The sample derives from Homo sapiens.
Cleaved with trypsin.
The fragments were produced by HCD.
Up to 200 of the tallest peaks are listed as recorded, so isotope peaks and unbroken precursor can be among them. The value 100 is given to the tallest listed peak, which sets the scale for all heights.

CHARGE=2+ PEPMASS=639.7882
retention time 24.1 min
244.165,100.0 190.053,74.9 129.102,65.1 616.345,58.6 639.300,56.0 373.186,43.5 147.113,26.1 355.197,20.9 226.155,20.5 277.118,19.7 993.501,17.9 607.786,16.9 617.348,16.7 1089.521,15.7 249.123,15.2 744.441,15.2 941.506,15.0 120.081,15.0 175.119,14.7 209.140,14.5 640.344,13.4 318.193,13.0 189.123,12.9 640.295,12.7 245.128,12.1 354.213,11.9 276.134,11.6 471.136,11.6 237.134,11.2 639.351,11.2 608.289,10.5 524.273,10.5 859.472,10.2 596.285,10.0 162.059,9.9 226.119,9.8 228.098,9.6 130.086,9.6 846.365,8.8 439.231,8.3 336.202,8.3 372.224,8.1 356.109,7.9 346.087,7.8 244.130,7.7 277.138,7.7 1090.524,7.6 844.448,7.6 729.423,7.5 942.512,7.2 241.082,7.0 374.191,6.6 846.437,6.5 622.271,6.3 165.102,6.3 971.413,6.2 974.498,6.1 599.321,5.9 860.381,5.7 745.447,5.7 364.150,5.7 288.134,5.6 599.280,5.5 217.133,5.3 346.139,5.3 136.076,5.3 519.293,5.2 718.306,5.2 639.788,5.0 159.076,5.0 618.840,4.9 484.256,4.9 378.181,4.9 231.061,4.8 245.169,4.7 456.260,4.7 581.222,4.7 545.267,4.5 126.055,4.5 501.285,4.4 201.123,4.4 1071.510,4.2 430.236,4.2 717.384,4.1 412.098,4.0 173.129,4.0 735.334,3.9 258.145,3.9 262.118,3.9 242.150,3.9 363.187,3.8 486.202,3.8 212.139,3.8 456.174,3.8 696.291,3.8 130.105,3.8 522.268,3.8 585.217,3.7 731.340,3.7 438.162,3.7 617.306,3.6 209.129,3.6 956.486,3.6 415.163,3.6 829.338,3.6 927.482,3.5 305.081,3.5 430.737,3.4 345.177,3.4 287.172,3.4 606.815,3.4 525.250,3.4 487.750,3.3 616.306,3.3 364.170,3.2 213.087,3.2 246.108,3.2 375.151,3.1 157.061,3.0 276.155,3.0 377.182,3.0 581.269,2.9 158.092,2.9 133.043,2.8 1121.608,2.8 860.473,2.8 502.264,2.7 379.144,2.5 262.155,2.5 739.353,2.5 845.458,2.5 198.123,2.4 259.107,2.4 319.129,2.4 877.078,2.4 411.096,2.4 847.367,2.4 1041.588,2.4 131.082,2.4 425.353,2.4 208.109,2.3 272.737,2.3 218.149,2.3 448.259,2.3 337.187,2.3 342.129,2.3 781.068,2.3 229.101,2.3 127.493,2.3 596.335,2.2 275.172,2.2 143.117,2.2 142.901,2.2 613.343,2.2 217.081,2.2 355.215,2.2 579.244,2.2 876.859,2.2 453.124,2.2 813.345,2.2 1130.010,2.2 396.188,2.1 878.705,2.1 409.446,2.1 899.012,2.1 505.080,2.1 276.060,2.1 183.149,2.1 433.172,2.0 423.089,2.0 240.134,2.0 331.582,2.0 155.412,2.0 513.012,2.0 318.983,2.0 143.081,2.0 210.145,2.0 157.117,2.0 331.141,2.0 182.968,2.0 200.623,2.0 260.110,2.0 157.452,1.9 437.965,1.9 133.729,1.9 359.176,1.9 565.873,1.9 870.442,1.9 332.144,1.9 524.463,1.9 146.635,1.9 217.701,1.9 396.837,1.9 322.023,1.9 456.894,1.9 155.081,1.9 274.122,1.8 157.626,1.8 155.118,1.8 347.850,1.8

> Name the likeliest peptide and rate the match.
(+42.01)-M(+15.99)DDDKPFQPK
Confidence: 99%
Alternative assignments: n/a

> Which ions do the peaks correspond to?
y1: 147.113
y2: 244.165
y3: 372.224
y4: 519.293
y5: 616.345
y6: 744.441
y7: 859.472
y7 2+: 430.236
y8: 974.498
y8 2+: 487.750
y9: 1089.521
y9 2+: 545.267
b1: 190.053
b2: 305.081
y1-H2O: 129.102
y1-NH3: 130.086
y2-H2O: 226.155
y3-H2O: 354.213
y3-NH3: 355.197
y4-H2O: 501.285
y4-NH3: 502.264
y5-NH3: 599.321
y8-H2O: 956.486
y9-H2O: 1071.510
b2-CH4SO: 241.082
b3-CH4SO: 356.109
b4-CH4SO: 471.136
b8-CH4SO: 971.413
a1: 162.059
prec-CH4SO 2+: 607.786
prec 2+: 639.788
DDD internal: 346.087
PFQ internal: 373.186
immonium F: 120.081
y1-H2O 13C: 130.105
y2 13C: 245.169
y3-H2O 13C: 355.215
PFQ internal 13C: 374.191
y7 2+ 13C: 430.737
prec-CH4SO 2+ 13C: 608.289
y5 13C: 617.348
y6 13C: 745.447
y7 13C: 860.473
y9 13C: 1090.524

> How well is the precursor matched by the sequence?
theoretical_mz=639.7872; error=+1.6 ppm.

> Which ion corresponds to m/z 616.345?
The ion at m/z 616.345 is y5, corresponding to the last 5 residues (PFQPK), charge 1+.

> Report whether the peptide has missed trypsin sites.
No missed cleavages.